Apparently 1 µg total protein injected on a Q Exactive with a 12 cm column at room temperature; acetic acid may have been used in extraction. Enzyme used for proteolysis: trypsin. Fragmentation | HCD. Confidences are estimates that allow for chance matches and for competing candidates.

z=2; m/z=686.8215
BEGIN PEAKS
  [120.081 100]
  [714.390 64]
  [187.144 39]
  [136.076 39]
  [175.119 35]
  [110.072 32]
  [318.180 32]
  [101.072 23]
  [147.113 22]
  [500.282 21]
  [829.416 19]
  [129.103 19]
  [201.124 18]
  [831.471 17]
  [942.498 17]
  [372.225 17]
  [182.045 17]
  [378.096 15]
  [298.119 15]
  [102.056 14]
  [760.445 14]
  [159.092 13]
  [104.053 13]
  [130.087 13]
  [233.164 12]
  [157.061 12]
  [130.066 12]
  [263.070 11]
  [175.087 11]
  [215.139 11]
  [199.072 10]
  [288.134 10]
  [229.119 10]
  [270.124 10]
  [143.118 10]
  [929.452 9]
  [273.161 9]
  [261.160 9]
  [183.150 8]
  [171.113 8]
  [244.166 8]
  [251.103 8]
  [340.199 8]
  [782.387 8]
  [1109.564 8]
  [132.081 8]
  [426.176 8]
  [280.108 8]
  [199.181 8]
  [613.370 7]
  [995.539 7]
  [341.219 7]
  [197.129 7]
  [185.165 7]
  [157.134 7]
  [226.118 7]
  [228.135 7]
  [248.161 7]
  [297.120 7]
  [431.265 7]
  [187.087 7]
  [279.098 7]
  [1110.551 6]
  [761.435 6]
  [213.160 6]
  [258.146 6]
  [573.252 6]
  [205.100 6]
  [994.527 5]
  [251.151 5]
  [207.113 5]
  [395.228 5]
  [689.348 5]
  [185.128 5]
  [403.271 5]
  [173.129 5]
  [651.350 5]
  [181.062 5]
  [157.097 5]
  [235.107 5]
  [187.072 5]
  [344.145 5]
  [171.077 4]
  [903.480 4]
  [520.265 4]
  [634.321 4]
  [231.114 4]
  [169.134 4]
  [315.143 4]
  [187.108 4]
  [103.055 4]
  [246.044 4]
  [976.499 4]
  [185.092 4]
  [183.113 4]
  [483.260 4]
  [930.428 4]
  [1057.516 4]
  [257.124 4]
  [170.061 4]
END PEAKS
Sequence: EWQFMQQFTK, almost certain, 99%
Formula: C64H89N15O17S
Monoisotopic mass: 1371.6282 Da
Precursor error: +0.2 ppm
Share of listed intensity explained: 26%
Bonds covered: 7 of 9
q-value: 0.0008
Stretches of unproven order: E1-W2
Fragment annotation: 147.113 (y1), 248.161 (y2), 395.228 (y3), 651.350 (y5), 782.387 (y6), 929.452 (y7), 1057.516 (y8), 129.103 (y1-18), 130.087 (y1-17), 634.321 (y5-17), 298.119 (b2-18), 426.176 (b3-18), 573.252 (b4-18), 102.056 (a1), 288.134 (a2), 101.072 (Q immonium), 104.053 (M immonium), 120.081 (F immonium), 159.092 (W immonium)
Probably co-isolated: GLFIIDPSQNLR [z=2] - 171.113 (b2), 175.119 (y1), 318.180 (b3), 431.265 (b4), 714.390 (y6), 829.416 (y7), 942.498 (y8)